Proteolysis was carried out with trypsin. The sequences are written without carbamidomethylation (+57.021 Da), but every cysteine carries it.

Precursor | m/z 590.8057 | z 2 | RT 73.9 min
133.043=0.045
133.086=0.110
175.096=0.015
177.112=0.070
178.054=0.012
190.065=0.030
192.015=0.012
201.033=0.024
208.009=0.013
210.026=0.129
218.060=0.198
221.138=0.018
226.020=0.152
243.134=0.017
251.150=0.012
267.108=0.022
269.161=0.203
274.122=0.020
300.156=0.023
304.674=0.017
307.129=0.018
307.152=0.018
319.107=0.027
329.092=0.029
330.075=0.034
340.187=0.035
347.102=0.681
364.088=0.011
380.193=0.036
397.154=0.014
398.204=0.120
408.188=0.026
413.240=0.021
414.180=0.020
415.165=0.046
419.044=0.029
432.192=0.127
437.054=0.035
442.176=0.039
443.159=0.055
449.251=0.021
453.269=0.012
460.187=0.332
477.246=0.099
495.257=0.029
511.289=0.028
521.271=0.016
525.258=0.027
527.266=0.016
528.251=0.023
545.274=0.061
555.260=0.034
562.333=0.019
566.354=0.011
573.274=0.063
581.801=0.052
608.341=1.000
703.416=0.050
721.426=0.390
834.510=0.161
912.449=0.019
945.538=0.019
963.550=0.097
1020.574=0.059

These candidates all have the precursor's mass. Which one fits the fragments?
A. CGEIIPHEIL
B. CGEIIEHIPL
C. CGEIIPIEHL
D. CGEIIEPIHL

C, that is, CGEIIPIEHL. A count of matched b and y ions gives 12 for A, 11 for B, 15 for C and 13 for D.

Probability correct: 99%
Matched peaks: 133.043 a1 | 190.065 a2 | 218.060 b2 | 243.134 int. EI | 251.150 y2-H2O | 267.108 int. EH | 269.161 y2 | 300.156 int. GEI | 304.674 y5++ | 319.107 a3 | 329.092 b3-H2O | 340.187 int. PIE | 347.102 b3 | 380.193 y3-H2O | 398.204 y3 | 413.240 int. GEII | 432.192 a4 | 442.176 b4-H2O | 453.269 int. EIIP | 460.187 b4 | 477.246 int. PIEH | 511.289 y4 | 525.258 b9++ | 545.274 a5 | 555.260 b5-H2O | 573.274 b5 | 581.801 parent-H2O++ | 608.341 y5 | 703.416 y6-H2O | 721.426 y6 | 834.510 y7 | 912.449 b8 | 945.538 y8-H2O | 963.550 y8 | 1020.574 y9